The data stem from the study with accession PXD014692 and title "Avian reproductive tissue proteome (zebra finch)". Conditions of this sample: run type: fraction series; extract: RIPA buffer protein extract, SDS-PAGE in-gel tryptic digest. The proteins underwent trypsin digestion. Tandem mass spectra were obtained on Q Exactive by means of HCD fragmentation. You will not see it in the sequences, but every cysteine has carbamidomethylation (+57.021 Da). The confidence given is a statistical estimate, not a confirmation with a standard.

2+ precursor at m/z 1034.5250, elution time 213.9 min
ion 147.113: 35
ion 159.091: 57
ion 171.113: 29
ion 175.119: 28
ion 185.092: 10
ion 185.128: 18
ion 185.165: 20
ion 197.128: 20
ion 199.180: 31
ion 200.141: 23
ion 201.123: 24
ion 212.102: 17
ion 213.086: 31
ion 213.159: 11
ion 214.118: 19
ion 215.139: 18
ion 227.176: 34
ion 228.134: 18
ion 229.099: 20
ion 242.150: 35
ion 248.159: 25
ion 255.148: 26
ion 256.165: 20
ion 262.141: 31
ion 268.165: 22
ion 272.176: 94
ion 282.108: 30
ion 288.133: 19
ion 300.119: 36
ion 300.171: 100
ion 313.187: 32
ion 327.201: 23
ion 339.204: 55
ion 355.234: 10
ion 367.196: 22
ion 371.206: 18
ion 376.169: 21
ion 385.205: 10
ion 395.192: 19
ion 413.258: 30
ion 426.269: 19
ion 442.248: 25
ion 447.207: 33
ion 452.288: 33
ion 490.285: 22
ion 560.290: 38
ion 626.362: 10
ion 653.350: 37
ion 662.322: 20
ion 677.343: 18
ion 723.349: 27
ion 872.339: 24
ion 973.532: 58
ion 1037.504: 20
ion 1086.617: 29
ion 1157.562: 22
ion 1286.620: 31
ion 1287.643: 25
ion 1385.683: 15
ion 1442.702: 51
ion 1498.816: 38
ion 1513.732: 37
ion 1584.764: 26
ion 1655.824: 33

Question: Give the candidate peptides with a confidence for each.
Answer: WLLAAAGVEFEEVYLETK [fairly confident, 90%]

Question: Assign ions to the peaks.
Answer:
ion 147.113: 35 y1+
ion 159.091: 57 Imm-W
ion 171.113: 29 unassigned
ion 175.119: 28 unassigned
ion 185.092: 10 unassigned
ion 185.128: 18 unassigned
ion 185.165: 20 unassigned
ion 197.128: 20 unassigned
ion 199.180: 31 unassigned
ion 200.141: 23 unassigned
ion 201.123: 24 unassigned
ion 212.102: 17 unassigned
ion 213.086: 31 unassigned
ion 213.159: 11 unassigned
ion 214.118: 19 int AAA
ion 215.139: 18 unassigned
ion 227.176: 34 unassigned
ion 228.134: 18 int AGV
ion 229.099: 20 unassigned
ion 242.150: 35 unassigned
ion 248.159: 25 y2+
ion 255.148: 26 unassigned
ion 256.165: 20 int LAA
ion 262.141: 31 unassigned
ion 268.165: 22 unassigned
ion 272.176: 94 a2+
ion 282.108: 30 unassigned
ion 288.133: 19 unassigned
ion 300.119: 36 unassigned
ion 300.171: 100 b2+
ion 313.187: 32 unassigned
ion 327.201: 23 int LAAA
ion 339.204: 55 unassigned
ion 355.234: 10 unassigned
ion 367.196: 22 unassigned
ion 371.206: 18 unassigned
ion 376.169: 21 unassigned
ion 385.205: 10 unassigned
ion 395.192: 19 unassigned
ion 413.258: 30 b3+
ion 426.269: 19 unassigned
ion 442.248: 25 unassigned
ion 447.207: 33 unassigned
ion 452.288: 33 unassigned
ion 490.285: 22 y4+
ion 560.290: 38 unassigned
ion 626.362: 10 b6+
ion 653.350: 37 y5+
ion 662.322: 20 unassigned
ion 677.343: 18 unassigned
ion 723.349: 27 unassigned
ion 872.339: 24 unassigned
ion 973.532: 58 unassigned
ion 1037.504: 20 unassigned
ion 1086.617: 29 unassigned
ion 1157.562: 22 y9+
ion 1286.620: 31 y10+
ion 1287.643: 25 unassigned
ion 1385.683: 15 y11+
ion 1442.702: 51 y12+
ion 1498.816: 38 unassigned
ion 1513.732: 37 y13+
ion 1584.764: 26 y14+
ion 1655.824: 33 y15+

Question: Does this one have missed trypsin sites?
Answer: The peptide contains none.